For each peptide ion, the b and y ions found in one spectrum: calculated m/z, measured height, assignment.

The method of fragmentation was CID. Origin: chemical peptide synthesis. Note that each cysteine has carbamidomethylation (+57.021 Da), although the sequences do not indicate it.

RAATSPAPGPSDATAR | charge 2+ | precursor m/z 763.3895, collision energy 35
1369.671	9 "y15"
1351.660	11 "b15"
1298.634	5 "y14"
1280.623	3 "b14"
1227.596	3 "y13"
1179.575	5 "b13"
1126.549	6 "y12"
1108.538	100 "b12"
1039.517	20 "y11"
993.511	4 "b11"
942.464	3 "y10"
871.427	18 "y9"
809.426	6 "b9"
774.374	2 "y8"
752.405	1 "b8"
717.353	6 "y7"
676.334	2 "b15++"
655.352	37 "b7"
614.302	1 "y13++"
590.291	2 "b13++"
584.315	2 "b6"
563.778	1 "y12++"
533.268	2 "y5"
520.262	2 "y11++"
487.262	5 "b5"
453.743	4 "b10++"
436.217	3 "y9++"
418.241	67 "y4"
400.230	7 "b4"

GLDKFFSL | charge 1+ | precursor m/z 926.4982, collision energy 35
795.404	71 "b7"
756.393	11 "y6"
708.372	100 "b6"
641.366	8 "y5"
561.303	40 "b5"
414.235	17 "b4"
286.140	2 "b3"

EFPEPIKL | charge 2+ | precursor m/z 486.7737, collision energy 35
841.445	2 "b7"
713.350	2 "b6"
696.429	38 "y6"
600.266	1 "b5"
599.376	4 "y5"
470.334	63 "y4"
421.226	3 "b7++"
373.281	2 "y3"
348.718	100 "y6++"
277.118	9 "b2"
260.197	19 "y2"

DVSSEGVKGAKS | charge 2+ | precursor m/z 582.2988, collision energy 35
1058.548	1 "b11"
949.495	35 "y10"
930.453	33 "b10"
862.463	21 "y9"
859.416	4 "b9"
775.431	8 "y8"
674.299	14 "b7"
646.388	42 "y7"
589.367	1 "y6"
575.231	4 "b6"
529.777	14 "b11++"
524.785	25 "y11++"
518.209	7 "b5"
490.298	21 "y5"
475.251	100 "y10++"
465.730	13 "b10++"
431.735	17 "y9++"
388.219	2 "y8++"
362.203	17 "y4"
302.135	6 "b3"
234.145	6 "y2"
215.103	16 "b2"

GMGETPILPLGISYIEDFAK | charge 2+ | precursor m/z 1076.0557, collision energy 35
1675.931	15 "y15"
1465.794	17 "y13"
1352.710	100 "y12"
1179.644	8 "b12"
1142.573	12 "y10"
1085.551	4 "y9"
1009.539	6 "b10"
972.467	15 "y8"
896.455	4 "b9"
888.993	4 "y16++"
885.435	4 "y7"
838.469	31 "y15++"
799.402	38 "b8"
722.372	4 "y6"
686.318	6 "b7"
609.288	4 "y5"
480.245	2 "y4"
476.181	6 "b5"
365.218	2 "y3"

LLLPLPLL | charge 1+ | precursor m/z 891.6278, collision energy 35
778.544	18 "y7"
760.533	77 "b7"
665.460	39 "y6"
647.449	19 "b6"
552.376	100 "y5"
550.396	41 "b5"
455.323	14 "y4"
437.312	15 "b4"
342.239	38 "y3"
340.259	2 "b3"